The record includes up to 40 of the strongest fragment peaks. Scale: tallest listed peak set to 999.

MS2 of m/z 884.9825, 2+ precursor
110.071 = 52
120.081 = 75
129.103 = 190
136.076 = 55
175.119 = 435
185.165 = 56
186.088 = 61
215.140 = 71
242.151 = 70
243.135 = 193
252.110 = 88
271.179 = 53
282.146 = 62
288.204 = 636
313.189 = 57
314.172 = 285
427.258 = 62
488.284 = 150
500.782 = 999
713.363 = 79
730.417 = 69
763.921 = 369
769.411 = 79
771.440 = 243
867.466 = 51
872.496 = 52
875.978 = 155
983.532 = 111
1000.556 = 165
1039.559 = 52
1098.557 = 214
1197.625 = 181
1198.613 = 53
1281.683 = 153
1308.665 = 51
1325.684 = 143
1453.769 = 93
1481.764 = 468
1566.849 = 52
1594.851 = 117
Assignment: LEALQVDGGRLEAELR - firm, 99%
PTMs: none | Intensity explained: 82% | Organism: Homo sapiens | Peptide ends: one end was not made by the enzyme
Assignments: 500.782 y(9)++, 288.204 y(2), 1481.764 b(14), 175.119 y(1), 763.921 y(14)++, 314.172 b(3), 1098.557 y(10)-NH3, 243.135 b(2), 1197.625 y(11)-NH3, 1000.556 y(9), 875.978 prec-H2O++, 1281.683 b(12), 488.284 y(4), 1325.684 y(12)-NH3, 1594.851 b(15), 983.532 y(9)-NH3, 1453.769 a(14), 769.411 b(7), 215.140 a(2), 242.151 internal-LQ, 730.417 y(6), 427.258 b(4), 313.189 internal-ALQ, 271.179 y(2)-NH3, 1039.559 b(10), 1566.849 a(15)

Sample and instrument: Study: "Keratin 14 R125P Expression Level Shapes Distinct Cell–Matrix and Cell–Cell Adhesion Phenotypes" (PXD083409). The sample was prepared from Homo sapiens. Cells grown 72 h, crosslinked with DTBP, lysed in RIPA, cell bodies washed off, adhesion complexes scraped, acetone-precipitated, in-gel trypsin digested; nanoLC-MS/MS (UltiMate 3000, Q Exactive HF, 60 min gradient), Mascot/Scaffold spectral counting. Experimental condition: material: integrin adhesion complexes from keratinocytes; time: 72 h culture; extract: DTBP-crosslinked integrin adhesion complex isolation, in-gel trypsin digestion. Digestion: trypsin. Acquired on Q Exactive HF.